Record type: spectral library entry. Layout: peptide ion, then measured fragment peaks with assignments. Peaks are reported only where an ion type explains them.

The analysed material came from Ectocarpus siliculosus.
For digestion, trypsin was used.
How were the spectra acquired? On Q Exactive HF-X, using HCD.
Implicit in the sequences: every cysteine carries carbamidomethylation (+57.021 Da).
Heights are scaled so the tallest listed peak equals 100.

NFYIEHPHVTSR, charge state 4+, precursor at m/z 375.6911
110.072 55 H immonium
120.081 100 F immonium
136.076 73 Y immonium
175.119 66 y(1)
348.694 37 y(6)^2
359.195 19 y(9)^3
363.200 37 y(3)
408.217 21 y(7)-H2O^2
462.269 19 y(4)
472.739 20 y(8)-H2O^2
481.745 29 y(8)^2
538.284 18 y(9)^2
696.380 54 y(6)
How sure: confident

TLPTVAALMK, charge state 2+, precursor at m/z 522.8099
84.081 25 K-NH3 immonium
86.097 35 L/I immonium
129.103 24 y(1)-H2O
130.087 7 y(1)-NH3
147.113 14 y(1)
187.144 100 a(2)
215.139 21 b(2)
278.152 9 y(2)
415.744 65 y(8)^2
440.251 9 int. PTVAA
462.278 6 y(4)
533.313 11 y(5)
553.335 8 int. PTVAAL
632.381 20 y(6)
733.428 20 y(7)
830.480 28 y(8)
How sure: confident

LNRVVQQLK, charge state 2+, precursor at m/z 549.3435
84.045 12 Q-NH3 immonium
84.081 40 K-NH3 immonium
86.097 53 L/I immonium
101.072 24 Q immonium
101.108 6 K immonium
129.103 100 y(1)-H2O
130.087 30 y(1)-NH3
147.113 68 y(1)
260.197 24 y(2)
355.720 12 b(6)^2
371.232 7 y(3)-NH3
384.236 7 b(3)
411.238 6 b(7)-NH3^2
419.747 16 b(7)^2
540.832 14 precursor-NH3^2
582.372 15 b(5)
710.432 26 b(6)
838.493 38 b(7)
923.580 13 a(8)
951.580 17 b(8)
How sure: confident

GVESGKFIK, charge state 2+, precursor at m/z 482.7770
72.082 14 V immonium
84.045 7 E-H2O immonium
84.082 16 K-NH3 immonium
86.097 20 L/I immonium
102.055 14 E immonium
120.081 9 F immonium
129.103 100 a(2)
130.087 10 y(1)-NH3
147.113 23 y(1)
157.097 28 b(2)
186.124 3 int. GK
286.139 3 b(3)
395.727 12 y(7)-H2O^2
404.732 4 y(7)^2
407.266 4 y(3)
420.227 4 int. SGKF
592.379 3 y(5)
679.416 10 y(6)
790.444 4 y(7)-H2O
808.458 13 y(7)
How sure: confident